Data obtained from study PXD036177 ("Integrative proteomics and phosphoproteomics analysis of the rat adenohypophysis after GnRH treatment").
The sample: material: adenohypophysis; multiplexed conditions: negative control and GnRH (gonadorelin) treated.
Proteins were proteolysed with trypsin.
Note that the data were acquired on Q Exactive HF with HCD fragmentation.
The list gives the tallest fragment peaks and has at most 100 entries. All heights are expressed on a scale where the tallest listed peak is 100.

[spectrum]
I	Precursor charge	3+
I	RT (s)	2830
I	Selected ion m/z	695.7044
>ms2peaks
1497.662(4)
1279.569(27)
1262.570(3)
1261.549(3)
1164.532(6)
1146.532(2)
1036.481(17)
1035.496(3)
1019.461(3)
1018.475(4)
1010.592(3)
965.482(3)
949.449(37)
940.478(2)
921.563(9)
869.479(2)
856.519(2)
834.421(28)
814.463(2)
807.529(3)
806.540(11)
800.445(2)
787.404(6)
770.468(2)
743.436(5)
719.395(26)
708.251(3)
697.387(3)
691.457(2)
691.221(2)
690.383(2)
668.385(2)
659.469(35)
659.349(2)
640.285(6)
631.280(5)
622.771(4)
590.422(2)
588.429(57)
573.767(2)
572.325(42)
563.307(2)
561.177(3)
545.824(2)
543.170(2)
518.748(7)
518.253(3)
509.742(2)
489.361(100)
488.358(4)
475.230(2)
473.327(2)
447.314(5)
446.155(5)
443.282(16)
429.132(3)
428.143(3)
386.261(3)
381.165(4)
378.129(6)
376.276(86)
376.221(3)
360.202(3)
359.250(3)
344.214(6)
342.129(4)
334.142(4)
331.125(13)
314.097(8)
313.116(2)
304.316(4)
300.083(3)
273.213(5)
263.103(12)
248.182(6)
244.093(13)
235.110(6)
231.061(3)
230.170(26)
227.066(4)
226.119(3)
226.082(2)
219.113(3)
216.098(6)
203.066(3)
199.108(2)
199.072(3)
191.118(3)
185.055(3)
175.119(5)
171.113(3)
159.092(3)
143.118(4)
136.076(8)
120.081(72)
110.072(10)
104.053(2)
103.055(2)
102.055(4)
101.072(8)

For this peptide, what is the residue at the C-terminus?
Lysine, i.e. K.

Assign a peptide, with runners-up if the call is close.
[+229.1629]-NVEFDDSQDFAVLK[+229.1629]
Assignment confidence: 99%
Lower-ranked matches: none in contention

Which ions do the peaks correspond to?
489.361 y2
376.276 y1
120.081 imm(F)
588.429 y3
572.325 b3
949.449 b6
659.469 y4
834.421 b5
1279.569 b9
719.395 b4
230.170 whole tag
1036.481 b7
443.282 b2
331.125 internal DSQ
244.093 internal QD
263.103 internal FD
806.540 y5
921.563 y6
101.072 imm(Q)
1164.532 b8
216.098 internal SQ
378.129 internal FDD
235.110 internal FD-CO
344.214 b1
446.155 internal DDSQ
1018.475 b7-H2O
1497.662 b11
102.055 imm(E)
143.118 internal AV-CO
334.142 internal DFA
219.113 internal FA
231.061 internal DD
171.113 internal AV
203.066 internal DS
1019.461 b7-NH3
191.118 internal FA-CO
359.250 y1-NH3
185.055 internal DS-H2O
1261.549 b9-H2O
1146.532 b8-H2O
313.116 internal DSQ-H2O

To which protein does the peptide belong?
Carbonic anhydrase 2 (Ca2, P27139), residues 67 to 80.

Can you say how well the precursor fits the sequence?
Theoretical m/z 695.7017; mass error +3.9 ppm.

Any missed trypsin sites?
None.